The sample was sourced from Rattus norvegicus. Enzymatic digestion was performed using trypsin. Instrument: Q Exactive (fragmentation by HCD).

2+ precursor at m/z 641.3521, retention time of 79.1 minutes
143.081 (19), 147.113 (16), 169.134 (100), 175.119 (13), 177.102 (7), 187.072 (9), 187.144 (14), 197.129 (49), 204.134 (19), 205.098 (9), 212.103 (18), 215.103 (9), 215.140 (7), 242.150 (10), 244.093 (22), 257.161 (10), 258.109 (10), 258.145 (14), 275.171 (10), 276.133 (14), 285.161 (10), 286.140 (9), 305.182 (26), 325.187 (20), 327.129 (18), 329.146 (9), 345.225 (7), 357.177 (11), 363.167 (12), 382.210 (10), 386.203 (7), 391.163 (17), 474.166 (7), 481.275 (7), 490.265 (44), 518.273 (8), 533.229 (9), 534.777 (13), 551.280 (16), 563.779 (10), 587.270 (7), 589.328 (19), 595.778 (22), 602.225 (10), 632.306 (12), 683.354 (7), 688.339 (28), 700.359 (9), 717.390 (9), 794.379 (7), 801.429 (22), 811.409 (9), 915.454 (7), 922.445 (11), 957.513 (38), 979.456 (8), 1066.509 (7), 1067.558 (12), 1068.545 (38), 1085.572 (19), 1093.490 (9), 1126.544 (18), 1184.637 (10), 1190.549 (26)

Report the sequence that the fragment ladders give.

Since the precursor at m/z 641.3521 has charge 2+, its neutral mass is 1280.690 Da.

The y-ion series, read from the C-terminus, with a start of 19.018 (water plus a proton):
y1 147.113: +128.095 = K
y2 275.171: +128.058 = Q
y4 551.280: +276.109 = possibly E + F (order not shown)
y5 688.339: +137.059 = H
y6 801.429: +113.090 = L/I
y? 957.513: +156.084 = possibly R, or G + V (order not shown)
y? 1085.572: +128.059 = Q
y? 1184.637: +99.065 = V
The gap from the last y ion to the whole peptide (MH+) is 97.06, which corresponds to P

b-ion series, N-terminus onward, starting at 1.007 (a proton):
b2 197.129: +196.122 = possibly P + V (order not shown)
b3 325.187: +128.058 = Q
b4 382.210: +57.023 = G
b5 481.275: +99.065 = V

Sequence with mass gaps: PVQGVLH[gap 276.109]QK. Leu and Ile weigh the same, so both are written L.

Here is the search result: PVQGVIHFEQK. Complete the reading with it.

- FE: calculated 276.111, observed 276.109
Whole peptide: calculated 1280.688 Da, measured 1280.690.

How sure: firm
Fragment ions:
147.113,y1
169.134,a2
197.129,b2
257.161,y2-H2O
258.109,int EQ
258.145,y2-NH3
275.171,y2
325.187,b3
382.210,b4
386.203,y3-H2O
481.275,b5
534.777,y9-NH3^2+
551.280,y4
688.339,y5
801.429,y6
957.513,y8
1067.558,y9-H2O
1068.545,y9-NH3
1085.572,y9
1184.637,y10